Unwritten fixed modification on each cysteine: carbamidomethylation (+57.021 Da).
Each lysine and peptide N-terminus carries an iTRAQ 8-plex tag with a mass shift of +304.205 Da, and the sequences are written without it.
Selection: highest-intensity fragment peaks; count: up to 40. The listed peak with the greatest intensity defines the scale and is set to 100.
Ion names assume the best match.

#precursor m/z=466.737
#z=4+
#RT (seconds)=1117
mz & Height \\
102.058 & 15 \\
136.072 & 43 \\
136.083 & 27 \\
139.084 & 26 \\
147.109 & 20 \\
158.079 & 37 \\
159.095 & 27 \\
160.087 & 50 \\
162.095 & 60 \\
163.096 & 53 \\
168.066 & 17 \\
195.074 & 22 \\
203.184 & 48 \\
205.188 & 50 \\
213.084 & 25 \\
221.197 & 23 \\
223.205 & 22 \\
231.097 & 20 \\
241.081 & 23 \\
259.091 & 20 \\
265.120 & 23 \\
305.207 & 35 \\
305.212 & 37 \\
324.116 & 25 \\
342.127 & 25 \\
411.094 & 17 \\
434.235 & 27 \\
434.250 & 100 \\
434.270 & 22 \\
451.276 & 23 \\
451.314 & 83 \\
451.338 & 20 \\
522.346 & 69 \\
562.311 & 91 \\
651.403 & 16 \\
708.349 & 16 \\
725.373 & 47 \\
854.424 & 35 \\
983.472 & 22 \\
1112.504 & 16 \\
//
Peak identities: y1 +K = 451.314; y2 +A = 522.346; y3 +E = 651.403; b1 +E = 434.250; b2 +Q = 562.311; b3 +Y = 725.373; b4 +E = 854.424; b5 +E = 983.472; b6 +E = 1112.504; b3-NH3 = 708.349; whole tag = 305.212
Rank 1: EQYEEETEAK [0.99]
Mods: only the fixed ones; Protein: Myosin-7 (MYH7, A0ABI7YM36); Taxon: Felis catus; Order not fixed by the main ion series: none

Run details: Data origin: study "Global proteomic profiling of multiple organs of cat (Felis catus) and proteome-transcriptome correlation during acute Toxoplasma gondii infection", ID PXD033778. This sample is of Felis catus origin. Sample conditions: time: 7 days post-infection. Cleavage enzyme: trypsin. Spectrometer: TripleTOF 5600.